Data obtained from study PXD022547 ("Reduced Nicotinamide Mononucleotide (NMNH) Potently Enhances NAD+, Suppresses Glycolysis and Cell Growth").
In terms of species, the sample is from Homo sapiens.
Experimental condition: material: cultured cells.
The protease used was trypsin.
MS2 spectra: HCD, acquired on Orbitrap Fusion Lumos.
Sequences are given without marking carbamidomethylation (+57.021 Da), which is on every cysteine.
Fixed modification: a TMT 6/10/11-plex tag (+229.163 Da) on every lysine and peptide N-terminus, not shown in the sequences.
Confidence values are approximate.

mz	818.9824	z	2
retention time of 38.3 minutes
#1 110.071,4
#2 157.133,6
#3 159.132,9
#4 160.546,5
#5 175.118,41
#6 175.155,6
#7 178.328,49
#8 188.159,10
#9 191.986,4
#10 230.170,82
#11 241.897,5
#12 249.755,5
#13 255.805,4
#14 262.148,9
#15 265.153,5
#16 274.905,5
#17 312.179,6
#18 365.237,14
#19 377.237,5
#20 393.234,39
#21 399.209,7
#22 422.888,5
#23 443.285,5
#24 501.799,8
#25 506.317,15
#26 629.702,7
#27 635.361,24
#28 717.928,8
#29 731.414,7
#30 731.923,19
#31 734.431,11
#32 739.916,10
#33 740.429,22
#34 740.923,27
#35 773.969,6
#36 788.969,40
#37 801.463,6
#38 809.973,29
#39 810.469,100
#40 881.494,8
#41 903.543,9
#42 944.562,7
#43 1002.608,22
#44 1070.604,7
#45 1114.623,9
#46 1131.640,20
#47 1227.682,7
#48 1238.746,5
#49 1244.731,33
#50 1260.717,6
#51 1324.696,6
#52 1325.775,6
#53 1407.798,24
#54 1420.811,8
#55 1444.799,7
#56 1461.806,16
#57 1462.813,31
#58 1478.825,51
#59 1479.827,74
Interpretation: YIEVFKSHR
Confidence: firm, 99%
Could also be: none
Modifications: only the fixed ones | Calculated monoisotopic mass: 1635.9503 Da | Precursor mass error: -0.0 ppm | Intensity explained: 51% | Bonds covered: 8 of 8 | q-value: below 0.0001 | Taxon: Homo sapiens | Residues the ladder does not order: none
Peak annotations:
110.071,Imm-H
175.118,y1
230.170,cleaved tag
312.179,y2
365.237,a1
393.234,b1
399.209,y3
501.799,y6++
506.317,b2
635.361,b3
731.923,b8++
734.431,b4
809.973,precursor-H2O++
810.469,precursor-NH3++
881.494,b5
903.543,y5
1002.608,y6
1114.623,y7-NH3
1131.640,y7
1227.682,y8-NH3
1238.746,b6
1244.731,y8
1325.775,b7